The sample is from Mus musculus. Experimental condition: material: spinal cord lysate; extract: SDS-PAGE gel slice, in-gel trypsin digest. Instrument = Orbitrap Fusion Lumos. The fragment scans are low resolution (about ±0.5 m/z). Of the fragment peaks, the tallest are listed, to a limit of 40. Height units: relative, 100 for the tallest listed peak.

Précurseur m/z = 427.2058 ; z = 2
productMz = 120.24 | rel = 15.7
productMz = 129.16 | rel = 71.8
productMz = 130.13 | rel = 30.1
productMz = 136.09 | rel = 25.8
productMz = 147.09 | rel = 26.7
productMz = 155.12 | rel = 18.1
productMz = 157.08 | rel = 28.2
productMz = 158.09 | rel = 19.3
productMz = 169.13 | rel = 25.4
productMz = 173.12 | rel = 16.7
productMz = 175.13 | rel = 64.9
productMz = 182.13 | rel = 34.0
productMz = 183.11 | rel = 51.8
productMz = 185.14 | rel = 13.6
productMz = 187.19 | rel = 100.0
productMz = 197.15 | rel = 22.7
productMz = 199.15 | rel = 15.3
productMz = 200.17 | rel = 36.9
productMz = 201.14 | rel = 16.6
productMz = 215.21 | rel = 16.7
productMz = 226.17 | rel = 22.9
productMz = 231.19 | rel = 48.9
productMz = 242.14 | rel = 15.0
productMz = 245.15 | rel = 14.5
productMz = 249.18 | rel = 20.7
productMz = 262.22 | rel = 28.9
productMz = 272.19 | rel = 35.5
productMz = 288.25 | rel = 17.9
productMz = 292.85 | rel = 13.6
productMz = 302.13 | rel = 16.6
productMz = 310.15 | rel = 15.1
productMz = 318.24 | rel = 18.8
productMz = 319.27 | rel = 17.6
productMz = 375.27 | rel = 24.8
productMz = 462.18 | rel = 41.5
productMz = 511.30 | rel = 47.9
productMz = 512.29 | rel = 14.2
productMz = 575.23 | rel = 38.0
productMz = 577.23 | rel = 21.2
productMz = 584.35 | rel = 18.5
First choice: T[+79.9663]PLSLDK
Conf.: weak
Competing matches: EFDSISR (weak)
More than one peptide fits the precursor and some of the fragments.
Precursor neutral mass: 852.397 Da
Annotated peaks, taking the likeliest candidate: y1 147.09, y2 262.22, y3 375.27, y4 462.18, y5 575.23, y5^2 288.25, y1-H2O 129.16, y2-NH3 245.15